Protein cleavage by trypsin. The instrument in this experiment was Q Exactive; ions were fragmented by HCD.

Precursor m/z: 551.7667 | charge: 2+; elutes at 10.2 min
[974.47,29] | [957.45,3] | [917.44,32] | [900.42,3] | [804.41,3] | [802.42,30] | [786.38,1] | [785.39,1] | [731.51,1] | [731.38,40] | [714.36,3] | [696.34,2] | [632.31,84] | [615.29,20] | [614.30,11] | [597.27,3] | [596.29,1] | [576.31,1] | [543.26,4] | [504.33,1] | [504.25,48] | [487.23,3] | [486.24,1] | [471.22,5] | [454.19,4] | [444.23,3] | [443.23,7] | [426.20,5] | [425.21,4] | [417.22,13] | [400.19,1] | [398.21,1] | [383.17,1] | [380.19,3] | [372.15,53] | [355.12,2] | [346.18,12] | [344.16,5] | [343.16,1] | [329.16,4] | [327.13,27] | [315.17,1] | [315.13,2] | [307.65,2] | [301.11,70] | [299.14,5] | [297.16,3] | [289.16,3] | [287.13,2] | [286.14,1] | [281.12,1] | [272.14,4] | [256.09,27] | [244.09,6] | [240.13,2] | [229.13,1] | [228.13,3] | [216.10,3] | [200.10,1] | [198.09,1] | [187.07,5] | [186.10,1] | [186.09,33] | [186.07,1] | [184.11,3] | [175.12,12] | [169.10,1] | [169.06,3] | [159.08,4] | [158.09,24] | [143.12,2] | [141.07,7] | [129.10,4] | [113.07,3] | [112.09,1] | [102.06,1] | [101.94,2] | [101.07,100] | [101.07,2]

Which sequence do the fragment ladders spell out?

Neutral mass 1101.519 Da (precursor m/z 551.7667, 2+).

The y series is read from the C-terminus and starts from water plus a proton (19.018):
y1 175.12: +156.10 = R
y2 289.16: +114.04 = N
y3 346.18: +57.02 = G
y4 417.22: +71.04 = A
y5 504.25: +87.03 = S
y6 632.31: +128.06 = Q
y7 731.38: +99.07 = V
y8 802.42: +71.04 = A
y9 917.44: +115.02 = D
y10 974.47: +57.03 = G
How far from the last y ion to MH+? 128.06 = A with the terminal +57.02

Start at 1.007 (a proton) and follow the b series from the N-terminus:
b2 186.09: +185.08 = a gap that may be A + N, or G + Q (this step gives no order)
b3 301.11: +115.02 = D
b4 372.15: +71.04 = A
b5 471.22: +99.07 = V

Record: peptide [Carbamidomethyl]-AGDAVQSAGNR, matched; mass 1101.516 Da, calculated.

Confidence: 0.90
Fragment assignments: a1 101.07; Imm-R-NH3 112.09; SA-H2O internal 141.07; a2 158.09; SA internal 159.08; y1 175.12; b2 186.09; DA internal 187.07; QS-H2O internal 198.09; QS internal 216.10; VQ internal 228.13; GDA internal 244.09; y2-NH3 272.14; DAV internal 286.14; QSA internal 287.13; y2 289.16; VQS-H2O internal 297.16; b3 301.11; y6-H2O^2+ 307.65; VQS internal 315.17; y3-NH3 329.16; GDAV internal 343.16; a4 344.16; y3 346.18; b4 372.15; y4-NH3 400.19; y4 417.22; a5 443.23; b5 471.22; y5-H2O 486.24; y5-NH3 487.23; y5 504.25; prec-NH3^2+ 543.26; y6-H2O 614.30; y6-NH3 615.29; y6 632.31; y7-NH3 714.36; y7 731.38; y8-NH3 785.39; y8 802.42; y9-NH3 900.42; y9 917.44; y10-NH3 957.45; y10 974.47